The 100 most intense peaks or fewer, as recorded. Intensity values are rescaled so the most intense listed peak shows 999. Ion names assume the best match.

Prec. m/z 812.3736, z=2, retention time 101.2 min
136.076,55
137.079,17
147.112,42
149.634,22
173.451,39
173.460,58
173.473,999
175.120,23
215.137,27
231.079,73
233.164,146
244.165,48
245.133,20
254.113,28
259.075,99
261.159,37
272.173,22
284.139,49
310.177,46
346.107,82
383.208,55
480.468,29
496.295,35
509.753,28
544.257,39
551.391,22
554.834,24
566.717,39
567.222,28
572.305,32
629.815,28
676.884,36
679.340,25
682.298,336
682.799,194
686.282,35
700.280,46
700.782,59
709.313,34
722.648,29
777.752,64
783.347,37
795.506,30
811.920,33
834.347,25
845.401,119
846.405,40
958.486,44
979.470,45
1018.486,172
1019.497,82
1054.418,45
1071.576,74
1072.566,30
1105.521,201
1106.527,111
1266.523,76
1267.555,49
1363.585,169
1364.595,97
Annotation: y1 +K (147.11), y2 +Y (310.18), y4 +YV (572.31), y8 (1018.49), y8 2+ (509.75), y9 +S (1105.52), y10 +C(+58.01) (1266.52), y11 +P (1363.59), y11 2+ (682.30), b2 +FI (261.16), y9-H2O 2+ (544.26), a2 (233.16), int. PC(+58.01)S (346.11), int. PFSDYV (709.31), imm. Y (136.08), y11 2+ M+1 (682.80), y8 M+1 (1019.50), y9 M+1 (1106.53), y11 M+1 (1364.60)
Hits:
1) FIPC(+58.01)SPFSDYVYK - 0.99
Calculated monoisotopic mass: 1622.7327 Da
Mass error: -0.0 ppm
Intensity explained: 43%
Observed mass: 1622.733 Da

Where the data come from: The sample analysed here came from Sus scrofa. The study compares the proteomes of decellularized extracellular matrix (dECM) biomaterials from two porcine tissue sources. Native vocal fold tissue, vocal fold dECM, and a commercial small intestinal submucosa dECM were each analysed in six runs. Sample conditions: material: vocal fold; treatment: decellularized. The sample was digested using trypsin. MS used: Orbitrap Fusion.